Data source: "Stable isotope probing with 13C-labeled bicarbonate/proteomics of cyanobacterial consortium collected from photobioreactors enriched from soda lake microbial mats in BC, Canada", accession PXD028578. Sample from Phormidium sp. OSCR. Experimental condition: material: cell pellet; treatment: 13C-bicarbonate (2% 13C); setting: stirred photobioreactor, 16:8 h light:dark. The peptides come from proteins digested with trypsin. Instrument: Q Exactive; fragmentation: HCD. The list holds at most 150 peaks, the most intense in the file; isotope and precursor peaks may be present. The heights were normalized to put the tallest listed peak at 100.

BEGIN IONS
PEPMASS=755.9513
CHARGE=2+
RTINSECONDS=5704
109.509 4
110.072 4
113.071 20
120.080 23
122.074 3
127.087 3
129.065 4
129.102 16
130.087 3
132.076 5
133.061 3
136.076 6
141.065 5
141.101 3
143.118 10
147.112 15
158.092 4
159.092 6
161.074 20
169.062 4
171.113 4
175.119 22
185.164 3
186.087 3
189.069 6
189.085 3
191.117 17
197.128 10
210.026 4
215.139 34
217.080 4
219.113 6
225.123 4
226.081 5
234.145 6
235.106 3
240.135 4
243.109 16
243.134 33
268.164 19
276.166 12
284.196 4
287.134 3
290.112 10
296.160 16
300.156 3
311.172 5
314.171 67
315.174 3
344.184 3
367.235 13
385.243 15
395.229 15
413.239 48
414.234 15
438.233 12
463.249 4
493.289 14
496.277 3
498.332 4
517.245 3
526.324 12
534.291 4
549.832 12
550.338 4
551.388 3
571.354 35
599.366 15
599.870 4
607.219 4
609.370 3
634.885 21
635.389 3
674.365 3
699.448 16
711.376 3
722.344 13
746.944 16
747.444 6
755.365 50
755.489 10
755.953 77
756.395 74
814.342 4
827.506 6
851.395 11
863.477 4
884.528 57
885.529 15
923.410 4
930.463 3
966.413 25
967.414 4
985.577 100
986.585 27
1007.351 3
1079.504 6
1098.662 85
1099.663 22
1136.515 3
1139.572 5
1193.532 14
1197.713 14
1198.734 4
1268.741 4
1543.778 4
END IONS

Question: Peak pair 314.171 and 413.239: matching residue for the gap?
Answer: The peaks are 99.068 apart, matching valine (V) with residue mass 99.068.

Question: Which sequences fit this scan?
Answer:
#1 ELAVITGQKPVVTR (0.99)

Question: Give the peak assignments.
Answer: y9 (985.577), y10 (1098.662), precursor^2 (755.953), b3 (314.171), y8 (884.528), b4 (413.239), y5 (571.354), a2 (215.139), b2 (243.134), y9 13C (986.585), y10 13C (1099.663), y1 (175.119), y12^2 (634.885), precursor-H2O^2 (746.944), b3-H2O (296.160), y6 (699.448), y8 13C (885.529), b4-H2O (395.229), a4 (385.243), y11^2 (599.366), y9^2 (493.289), b5 (526.324), y10^2 (549.832), y2 (276.166), internal-PV (197.128), internal-AV-CO (143.118), y7 (827.506), precursor-H2O^2 13C (747.444), b2-H2O (225.123), internal-AV (171.113), y11^2 13C (599.870), y1-NH3 (158.092), y10^2 13C (550.338), internal-LAV (284.196), internal-GQ (186.087), y12^2 13C (635.389), internal-TGQ (287.134), b3 13C (315.174)

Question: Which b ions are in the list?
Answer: b2, b3, b4 and b5.

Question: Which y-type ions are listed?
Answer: y1, y2, y5, y6, y7, y8, y9, y10, y11 and y12.

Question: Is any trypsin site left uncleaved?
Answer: No site was missed.

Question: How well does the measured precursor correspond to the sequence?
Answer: Calculated m/z 755.9512 implies an error of +0.1 ppm.